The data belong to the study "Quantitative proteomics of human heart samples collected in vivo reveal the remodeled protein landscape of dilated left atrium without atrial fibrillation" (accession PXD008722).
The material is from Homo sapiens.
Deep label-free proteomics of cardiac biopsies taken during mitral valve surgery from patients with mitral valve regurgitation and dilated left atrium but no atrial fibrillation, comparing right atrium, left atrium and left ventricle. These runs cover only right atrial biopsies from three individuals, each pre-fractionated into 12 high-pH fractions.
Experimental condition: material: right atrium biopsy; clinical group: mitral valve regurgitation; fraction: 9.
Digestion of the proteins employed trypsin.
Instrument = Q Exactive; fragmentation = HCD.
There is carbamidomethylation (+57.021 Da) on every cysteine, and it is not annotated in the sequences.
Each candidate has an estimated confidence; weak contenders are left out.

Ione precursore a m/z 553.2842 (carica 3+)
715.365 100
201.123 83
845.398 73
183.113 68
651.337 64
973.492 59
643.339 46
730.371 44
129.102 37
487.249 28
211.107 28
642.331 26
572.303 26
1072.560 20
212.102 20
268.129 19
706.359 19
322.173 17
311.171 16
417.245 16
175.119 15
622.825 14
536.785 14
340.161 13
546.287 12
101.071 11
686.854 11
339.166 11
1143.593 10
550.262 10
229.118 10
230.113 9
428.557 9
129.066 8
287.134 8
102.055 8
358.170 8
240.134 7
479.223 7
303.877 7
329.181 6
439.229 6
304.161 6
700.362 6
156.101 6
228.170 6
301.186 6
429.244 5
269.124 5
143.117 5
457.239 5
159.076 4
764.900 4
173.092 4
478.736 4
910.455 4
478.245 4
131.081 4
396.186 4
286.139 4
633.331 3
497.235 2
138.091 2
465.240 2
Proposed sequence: EVGAGTAVKDSPEIER
Conf.: 99%
Mods: none | Theoretical neutral mass: 1656.8319 Da | Mass error: -0.7 ppm | Matched intensity: 79% | Bond coverage: 15 of 15 | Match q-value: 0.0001 | Protein match: Nebulette (NEBL, O76041) | Species: Homo sapiens
Ions assigned:
715.365 100 (y14²⁺)
201.123 83 (a2)
845.398 73 (y7)
183.113 68 (n/a)
651.337 64 (y12²⁺)
973.492 59 (y8)
643.339 46 (y5)
730.371 44 (y6)
129.102 37 (n/a)
487.249 28 (y8²⁺)
211.107 28 (b2-H2O)
642.331 26 (y12-H2O²⁺)
572.303 26 (y10²⁺)
1072.560 20 (y9)
212.102 20 (internal-AGT-H2O)
268.129 19 (b3-H2O)
706.359 19 (y14-H2O²⁺)
322.173 17 (y5²⁺)
311.171 16 (n/a)
417.245 16 (y3)
175.119 15 (y1)
622.825 14 (y11²⁺)
536.785 14 (y9²⁺)
340.161 13 (n/a)
546.287 12 (y4)
101.071 11 (internal-GA-CO)
686.854 11 (y13²⁺)
339.166 11 (b4-H2O)
1143.593 10 (y10)
550.262 10 (n/a)
229.118 10 (b2)
230.113 9 (internal-AGT)
428.557 9 (n/a)
129.066 8 (internal-GA)
287.134 8 (y2-NH3)
102.055 8 (a1)
358.170 8 (n/a)
240.134 7 (n/a)
479.223 7 (n/a)
303.877 7 (n/a)
329.181 6 (internal-GTAV)
439.229 6 (n/a)
304.161 6 (y2)
700.362 6 (n/a)
156.101 6 (n/a)
228.170 6 (internal-VK)
301.186 6 (n/a)
429.244 5 (n/a)
269.124 5 (n/a)
143.117 5 (n/a)
457.239 5 (n/a)
159.076 4 (internal-GT)
764.900 4 (y15²⁺)
173.092 4 (internal-TA)
478.736 4 (y8-NH3²⁺)
910.455 4 (b10-H2O)
478.245 4 (y8-H2O²⁺)
131.081 4 (internal-GT-CO)
396.186 4 (b5-H2O)
286.139 4 (b3)
633.331 3 (n/a)
497.235 2 (b6-H2O)
138.091 2 (n/a)
465.240 2 (n/a)